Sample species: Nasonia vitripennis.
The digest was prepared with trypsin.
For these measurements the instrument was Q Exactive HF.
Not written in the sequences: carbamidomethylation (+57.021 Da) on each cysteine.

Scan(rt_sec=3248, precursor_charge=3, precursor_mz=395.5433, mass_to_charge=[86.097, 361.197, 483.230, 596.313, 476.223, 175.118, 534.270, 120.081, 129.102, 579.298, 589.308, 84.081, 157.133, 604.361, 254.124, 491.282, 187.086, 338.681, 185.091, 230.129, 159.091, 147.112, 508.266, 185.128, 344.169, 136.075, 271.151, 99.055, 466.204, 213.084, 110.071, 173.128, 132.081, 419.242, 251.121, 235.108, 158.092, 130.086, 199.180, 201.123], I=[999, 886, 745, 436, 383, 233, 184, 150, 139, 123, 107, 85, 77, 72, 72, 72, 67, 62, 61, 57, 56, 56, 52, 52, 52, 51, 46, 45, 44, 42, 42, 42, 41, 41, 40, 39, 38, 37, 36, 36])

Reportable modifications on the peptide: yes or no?
Nope.

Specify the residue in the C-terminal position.
That is arginine (R).

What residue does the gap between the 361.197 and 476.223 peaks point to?
Between the peaks lies a gap of 115.026, matching aspartate (D), for which the residue mass is 115.027.

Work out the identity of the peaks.
86.097	imm. L/I
158.092	y1-NH3
159.091	imm. W
175.118	y1
185.091	PD-CO internal
213.084	PD internal
254.124	b2-NH3
271.151	b2
344.169	y2-NH3
361.197	y2
466.204	b4-NH3
476.223	y3
483.230	b4
589.308	y4
596.313	b5

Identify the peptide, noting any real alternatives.
NRPDLLDWR
Est. probability: 99%
Close rivals: none

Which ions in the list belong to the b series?
b2, b4 and b5.

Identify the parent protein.
Microtubule-actin cross-linking factor 1 (A0A7M7Q4I4), residues 197 to 205.

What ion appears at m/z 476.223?
The peak at m/z 476.223 is y3: the last 3 residues (DWR), charge 1+.

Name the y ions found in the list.
y1, y2, y3 and y4.